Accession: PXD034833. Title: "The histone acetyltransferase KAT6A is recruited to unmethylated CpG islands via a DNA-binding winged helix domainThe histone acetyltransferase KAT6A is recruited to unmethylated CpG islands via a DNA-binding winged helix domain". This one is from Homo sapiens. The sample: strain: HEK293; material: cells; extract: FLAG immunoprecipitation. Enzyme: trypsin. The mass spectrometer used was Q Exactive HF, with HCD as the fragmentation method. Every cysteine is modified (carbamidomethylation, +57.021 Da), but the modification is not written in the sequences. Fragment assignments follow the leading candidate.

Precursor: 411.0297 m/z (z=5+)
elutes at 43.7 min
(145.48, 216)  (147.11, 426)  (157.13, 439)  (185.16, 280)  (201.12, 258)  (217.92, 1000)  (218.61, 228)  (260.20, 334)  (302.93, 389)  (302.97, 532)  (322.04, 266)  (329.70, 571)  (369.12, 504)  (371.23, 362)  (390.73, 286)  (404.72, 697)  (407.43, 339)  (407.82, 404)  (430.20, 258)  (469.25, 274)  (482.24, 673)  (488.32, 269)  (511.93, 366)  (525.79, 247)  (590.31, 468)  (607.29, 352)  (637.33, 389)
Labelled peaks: 147.11 (y1) | 260.20 (y2) | 430.20 (b4) | 404.72 (b7(2+)) | 469.25 (b8(2+)) | 525.79 (b9(2+)) | 590.31 (b10(2+)) | 371.23 (y3-NH3) | 407.43 (precursor-H2O(5+))
Top hit: ARSDKLHELEKENLQLK
P(correct): 0.90
Molecular formula: C88H151N27O29 | Theoretical neutral mass: 2050.1171 Da | Share of listed intensity explained: 31% | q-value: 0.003 | Protein match: Girdin (CCDC88A, Q3V6T2) | Position in protein: 372-388 | Measured neutral mass: 2050.112 Da | Order not shown by the fragments: A1-D4, K5-H7, K11-Q15